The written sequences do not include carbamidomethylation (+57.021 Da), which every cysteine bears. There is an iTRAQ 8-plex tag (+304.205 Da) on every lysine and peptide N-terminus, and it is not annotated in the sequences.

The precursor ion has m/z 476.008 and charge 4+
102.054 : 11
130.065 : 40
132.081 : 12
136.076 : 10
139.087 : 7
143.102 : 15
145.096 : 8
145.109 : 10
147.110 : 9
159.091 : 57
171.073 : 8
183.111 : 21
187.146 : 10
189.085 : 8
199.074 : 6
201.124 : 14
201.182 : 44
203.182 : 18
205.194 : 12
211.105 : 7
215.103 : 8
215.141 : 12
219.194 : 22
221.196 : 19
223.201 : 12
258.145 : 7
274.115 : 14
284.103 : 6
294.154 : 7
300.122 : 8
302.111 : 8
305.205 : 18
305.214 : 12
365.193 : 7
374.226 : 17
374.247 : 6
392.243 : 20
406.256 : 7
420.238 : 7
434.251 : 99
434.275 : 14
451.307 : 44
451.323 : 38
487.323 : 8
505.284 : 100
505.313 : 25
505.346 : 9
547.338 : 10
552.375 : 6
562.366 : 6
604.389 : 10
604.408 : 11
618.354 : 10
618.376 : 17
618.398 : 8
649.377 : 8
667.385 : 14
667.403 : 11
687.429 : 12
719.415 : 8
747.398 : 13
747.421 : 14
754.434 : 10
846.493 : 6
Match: EALEVDWSSEK
Match confidence: very high, 99%
Runners-up: none in contention
Mods: only the fixed ones | Molecular formula: C70[13C]14H133N19[15N]2O28 | Source protein: SUMO-activating enzyme subunit 1 (SAE1, A0ABI8AEC6) | Position in protein: 218-228 | Organism: Felis catus | Measured neutral mass: 1900.003 Da | Residues whose order the peaks leave open: D6-W7, S9-E10
Ions assigned: y1 (451.323), y3 (667.385), y4 (754.434), b1 (434.251), b2 (505.284), b3 (618.376), b4 (747.421), b5 (846.493), y3-H2O (649.377), a1 (406.256), Imm-E (102.054), Imm-W (159.091), tag ion (305.214)

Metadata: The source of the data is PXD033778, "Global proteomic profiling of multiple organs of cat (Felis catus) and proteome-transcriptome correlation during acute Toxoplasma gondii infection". Sampled organism(s): Felis catus. The sample: time: 7 days post-infection. Proteolysis: trypsin. Spectrometer: TripleTOF 5600.